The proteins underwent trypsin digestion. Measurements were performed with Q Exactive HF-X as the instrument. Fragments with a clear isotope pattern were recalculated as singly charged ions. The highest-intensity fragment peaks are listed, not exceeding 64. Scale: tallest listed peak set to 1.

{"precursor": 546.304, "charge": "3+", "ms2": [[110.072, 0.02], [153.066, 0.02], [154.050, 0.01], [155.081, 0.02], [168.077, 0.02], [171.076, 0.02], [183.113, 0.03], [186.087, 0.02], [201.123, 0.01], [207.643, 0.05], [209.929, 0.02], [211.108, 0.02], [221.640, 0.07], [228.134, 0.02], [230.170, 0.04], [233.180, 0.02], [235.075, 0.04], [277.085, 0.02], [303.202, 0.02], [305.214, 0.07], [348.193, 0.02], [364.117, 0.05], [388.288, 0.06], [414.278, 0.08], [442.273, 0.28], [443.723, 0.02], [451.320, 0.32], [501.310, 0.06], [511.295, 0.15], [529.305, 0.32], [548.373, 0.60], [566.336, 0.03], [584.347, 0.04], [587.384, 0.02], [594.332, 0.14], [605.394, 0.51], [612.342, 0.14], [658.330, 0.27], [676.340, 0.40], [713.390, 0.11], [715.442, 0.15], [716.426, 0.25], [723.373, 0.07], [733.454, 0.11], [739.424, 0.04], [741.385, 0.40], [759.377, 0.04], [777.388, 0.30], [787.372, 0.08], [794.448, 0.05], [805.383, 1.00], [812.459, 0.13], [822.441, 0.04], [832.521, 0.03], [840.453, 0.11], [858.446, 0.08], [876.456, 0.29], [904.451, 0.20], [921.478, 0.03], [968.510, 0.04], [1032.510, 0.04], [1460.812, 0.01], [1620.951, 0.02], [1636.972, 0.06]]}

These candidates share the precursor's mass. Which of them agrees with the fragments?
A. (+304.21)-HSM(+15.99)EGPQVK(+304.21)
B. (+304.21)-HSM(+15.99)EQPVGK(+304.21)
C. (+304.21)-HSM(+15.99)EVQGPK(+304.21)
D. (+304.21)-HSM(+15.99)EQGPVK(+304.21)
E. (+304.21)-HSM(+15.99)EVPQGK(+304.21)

C fits best. Matched ions (b and y): 7 for A, 7 for B, 13 for C, 7 for D and 9 for E.

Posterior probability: 99%
Peak labels: 451.320 [y1], 548.373 [y2], 605.394 [y3], 303.202 [y3^2+], 733.454 [y4], 832.521 [y5], 442.273 [b1], 221.640 [b1^2+], 529.305 [b2], 676.340 [b3], 805.383 [b4], 904.451 [b5], 1032.510 [b6], 587.384 [y3-18], 715.442 [y4-18], 716.426 [y4-17], 511.295 [b2-18], 612.342 [b3-64], 658.330 [b3-18], 741.385 [b4-64], 787.372 [b4-18], 840.453 [b5-64], 443.723 [b5-18^2+], 968.510 [b6-64], 414.278 [a1], 501.310 [a2], 777.388 [a4], 876.456 [a5], 155.081 [int GP], 186.087 [int QG], 228.134 [int VQ], 235.075 [int SM(+15.99)], 277.085 [int M(+15.99)E], 364.117 [int SM(+15.99)E], 110.072 [immonium H], 305.214 [whole tag]